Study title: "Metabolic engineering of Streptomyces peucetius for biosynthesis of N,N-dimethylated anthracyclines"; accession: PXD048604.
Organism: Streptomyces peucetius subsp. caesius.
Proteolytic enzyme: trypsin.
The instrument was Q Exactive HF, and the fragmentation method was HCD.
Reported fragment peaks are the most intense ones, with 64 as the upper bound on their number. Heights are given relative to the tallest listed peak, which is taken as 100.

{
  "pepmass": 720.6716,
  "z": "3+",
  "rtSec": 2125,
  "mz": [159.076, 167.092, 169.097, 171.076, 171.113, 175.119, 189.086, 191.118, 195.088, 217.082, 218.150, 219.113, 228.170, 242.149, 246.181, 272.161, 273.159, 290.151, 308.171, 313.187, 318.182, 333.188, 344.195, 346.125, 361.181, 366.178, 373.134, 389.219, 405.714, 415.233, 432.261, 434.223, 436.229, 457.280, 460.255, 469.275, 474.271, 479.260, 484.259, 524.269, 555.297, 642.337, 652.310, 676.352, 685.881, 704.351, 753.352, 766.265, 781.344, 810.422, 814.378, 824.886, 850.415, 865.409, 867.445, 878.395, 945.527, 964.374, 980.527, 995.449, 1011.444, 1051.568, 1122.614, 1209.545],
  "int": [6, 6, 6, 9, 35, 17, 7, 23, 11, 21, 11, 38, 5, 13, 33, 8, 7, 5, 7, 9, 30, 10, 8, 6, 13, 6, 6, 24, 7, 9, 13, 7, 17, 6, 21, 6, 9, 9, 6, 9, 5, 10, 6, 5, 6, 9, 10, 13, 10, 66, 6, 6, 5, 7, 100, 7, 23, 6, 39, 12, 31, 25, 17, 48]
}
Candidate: GITDEQLGHPTPC[Carbamidomethyl]TEYDVK (0.90)
PTMs: carbamidomethylation on C13
Theoretical neutral mass: 2158.9841 Da
Intensity explained: 20%
Bond coverage: 6 of 18
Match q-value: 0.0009
Stretches of unproven order: G1-I2, D4-H9, P10-T11, P12-E15, Y16-D17, V18-K19
Identified fragments:
* 171.113 = b2
* 228.170 = y2-H2O
* 246.181 = y2
* 272.161 = b3
* 524.269 = y4
* 814.378 = y14-NH3(2+)
* 878.395 = y15-H2O(2+)
* 995.449 = y17(2+)
* 1011.444 = y8
* 1209.545 = y10